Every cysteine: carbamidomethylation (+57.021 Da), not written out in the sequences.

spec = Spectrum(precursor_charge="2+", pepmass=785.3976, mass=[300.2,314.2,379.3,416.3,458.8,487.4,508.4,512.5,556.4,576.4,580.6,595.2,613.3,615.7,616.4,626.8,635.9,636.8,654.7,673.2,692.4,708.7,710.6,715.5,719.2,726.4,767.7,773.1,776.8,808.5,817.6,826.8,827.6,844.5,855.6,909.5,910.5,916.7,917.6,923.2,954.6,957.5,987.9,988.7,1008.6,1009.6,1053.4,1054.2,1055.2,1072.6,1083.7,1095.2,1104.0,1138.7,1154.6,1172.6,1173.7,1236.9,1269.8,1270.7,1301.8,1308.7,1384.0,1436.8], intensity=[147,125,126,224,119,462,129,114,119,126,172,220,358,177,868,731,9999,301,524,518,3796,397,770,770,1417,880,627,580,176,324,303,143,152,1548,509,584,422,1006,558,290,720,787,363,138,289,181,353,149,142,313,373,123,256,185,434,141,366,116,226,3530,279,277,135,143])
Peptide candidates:
1) GELPTDIEVEAFNK[Label:13C(6)15N(2)] - confident, 99%
Modified residues: a heavy SILAC label on K14; Formula: C63[13C]6H108N14[15N]2O25; Calculated monoisotopic mass: 1568.7814 Da; Share of listed intensity explained: 65%; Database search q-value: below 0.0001; From protein: Citrate synthase (citZ, A0A0H3K8Z0); Protein positions: 163-176
Assigned peaks:
y3 416.3
y4 487.4
y5 616.4
y6 715.5
y7 844.5
y8 957.5
y9 1072.6
y10 1173.7
y11 1270.7
y11^2 635.9
y12^2 692.4
b3 300.2
b6 613.3
b7 726.4
b8 855.6
b9 954.6
b10 1083.7
b11 1154.6
b12 1301.8
b4-H2O 379.3

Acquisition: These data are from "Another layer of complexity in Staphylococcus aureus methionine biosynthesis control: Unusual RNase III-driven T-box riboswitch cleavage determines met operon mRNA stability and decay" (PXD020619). The sample analysed here came from Staphylococcus aureus subsp. aureus str. Newman. Proteins were digested with trypsin. Expect fragment mass errors of up to 0.5 m/z.